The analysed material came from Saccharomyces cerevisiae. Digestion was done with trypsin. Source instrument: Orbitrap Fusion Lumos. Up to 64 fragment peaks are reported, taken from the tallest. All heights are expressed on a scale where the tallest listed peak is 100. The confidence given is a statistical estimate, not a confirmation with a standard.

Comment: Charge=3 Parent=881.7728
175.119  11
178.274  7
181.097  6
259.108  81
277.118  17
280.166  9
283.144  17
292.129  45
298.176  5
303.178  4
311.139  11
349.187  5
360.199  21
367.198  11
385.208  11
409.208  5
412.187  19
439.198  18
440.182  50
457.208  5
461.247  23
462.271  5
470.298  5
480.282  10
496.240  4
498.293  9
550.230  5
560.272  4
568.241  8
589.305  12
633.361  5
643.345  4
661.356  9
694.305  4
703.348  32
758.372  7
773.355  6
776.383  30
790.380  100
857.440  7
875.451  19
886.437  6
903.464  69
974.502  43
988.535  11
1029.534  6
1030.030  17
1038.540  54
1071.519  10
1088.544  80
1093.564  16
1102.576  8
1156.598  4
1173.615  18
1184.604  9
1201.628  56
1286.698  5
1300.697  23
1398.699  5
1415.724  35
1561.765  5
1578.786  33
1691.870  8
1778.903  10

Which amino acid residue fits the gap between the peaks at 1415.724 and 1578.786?
For a gap of 163.062, the match is tyrosine (Y), with residue mass 163.063.

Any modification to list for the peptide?
Yes, the peptide has acetylation on the N-terminus.

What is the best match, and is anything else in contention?
(+42.01)-SFYQPSLSLYDVLNALSNQTGQR - 0.99

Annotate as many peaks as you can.
790.380 = y7, 259.108 = b2-H2O, 1088.544 = y10, 903.464 = y8, 1201.628 = y11, 1038.540 = y19²⁺, 440.182 = b3, 292.129 = int YQ, 974.502 = y9, 1415.724 = y13, 1578.786 = y14, 703.348 = y6, 461.247 = y4, 1300.697 = y12, 360.199 = y3, 412.187 = a3, 439.198 = int FYQ, 283.144 = int FY-CO, 277.118 = b2, 1030.030 = y19-NH3²⁺, 1093.564 = y20-H2O²⁺, 589.305 = y5, 175.119 = y1, 385.208 = int PSLS, 311.139 = int FY, 1778.903 = y16, 1071.519 = y10-NH3, 661.356 = int PSLSLY, 280.166 = int PSL-H2O, 1184.604 = y11-NH3, 498.293 = int PSLSL, 1102.576 = y20²⁺, 568.241 = b4, 1691.870 = y15, 1029.534 = y19-H2O²⁺, 886.437 = y8-NH3, 773.355 = y7-NH3, 1398.699 = y13-NH3, 298.176 = int PSL, 550.230 = b4-H2O, 1561.765 = y14-NH3, 303.178 = y2

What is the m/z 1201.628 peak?
The peak at m/z 1201.628 is y11: the last 11 residues (LNALSNQTGQR), charge 1+.

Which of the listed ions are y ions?
y1, y2, y3, y4, y5, y6, y7, y8, y9, y10, y11, y12, y13, y14, y15, y16, y19 and y20.